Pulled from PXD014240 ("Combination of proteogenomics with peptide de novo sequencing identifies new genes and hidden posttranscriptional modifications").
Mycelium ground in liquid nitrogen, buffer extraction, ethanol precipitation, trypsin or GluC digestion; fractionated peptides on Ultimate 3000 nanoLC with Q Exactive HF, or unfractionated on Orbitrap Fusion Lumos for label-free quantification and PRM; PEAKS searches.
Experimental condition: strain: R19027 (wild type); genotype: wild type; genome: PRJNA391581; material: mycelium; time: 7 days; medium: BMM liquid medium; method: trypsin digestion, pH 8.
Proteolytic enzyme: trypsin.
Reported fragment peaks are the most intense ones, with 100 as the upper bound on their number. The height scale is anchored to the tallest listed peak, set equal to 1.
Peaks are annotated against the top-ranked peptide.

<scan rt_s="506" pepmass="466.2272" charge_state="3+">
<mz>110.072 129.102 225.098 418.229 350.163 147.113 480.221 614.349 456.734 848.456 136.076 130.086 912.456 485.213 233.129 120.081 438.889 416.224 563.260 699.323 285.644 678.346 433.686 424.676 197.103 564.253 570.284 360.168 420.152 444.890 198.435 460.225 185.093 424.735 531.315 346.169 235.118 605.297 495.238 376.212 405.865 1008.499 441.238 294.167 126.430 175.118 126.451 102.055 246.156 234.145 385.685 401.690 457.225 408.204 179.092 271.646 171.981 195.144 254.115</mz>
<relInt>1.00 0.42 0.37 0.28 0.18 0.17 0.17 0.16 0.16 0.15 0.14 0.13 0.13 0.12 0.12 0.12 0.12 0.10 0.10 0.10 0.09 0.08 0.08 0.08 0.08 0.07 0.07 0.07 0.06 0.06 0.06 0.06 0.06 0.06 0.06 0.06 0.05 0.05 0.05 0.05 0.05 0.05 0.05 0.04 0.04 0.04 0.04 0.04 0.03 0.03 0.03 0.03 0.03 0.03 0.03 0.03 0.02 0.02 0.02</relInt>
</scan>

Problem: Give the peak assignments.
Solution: 110.072 [Imm-H], 129.102 [y1-H2O], 130.086 [y1-NH3], 136.076 [Imm-Y], 147.113 [y1], 185.093 [internal SP], 197.103 [a2], 225.098 [b2], 234.145 [y2], 235.118 [internal PH], 360.168 [b6^2], 408.204 [y7^2], 418.229 [y4], 424.676 [b7-H2O^2], 424.735 [y8-CH4SO^2], 433.686 [b7^2], 456.734 [y8^2], 460.225 [p-H2O^3], 485.213 [b4], 495.238 [internal PYPH], 531.315 [y5], 564.253 [b5-H2O], 614.349 [y6-CH4SO], 678.346 [y6], 848.456 [y8-CH4SO], 912.456 [y8]

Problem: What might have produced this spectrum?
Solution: HSPYPHM[Oxidation]LPSSK
Reliability: very high, 99%
Next best: -

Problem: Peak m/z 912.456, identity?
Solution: The m/z 912.456 peak is y8, meaning the last 8 residues (PHMLPSSK), charge 1+.

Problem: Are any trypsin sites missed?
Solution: None.

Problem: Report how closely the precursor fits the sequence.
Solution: Compared with the calculated m/z (466.2274), the error amounts to -0.5 ppm.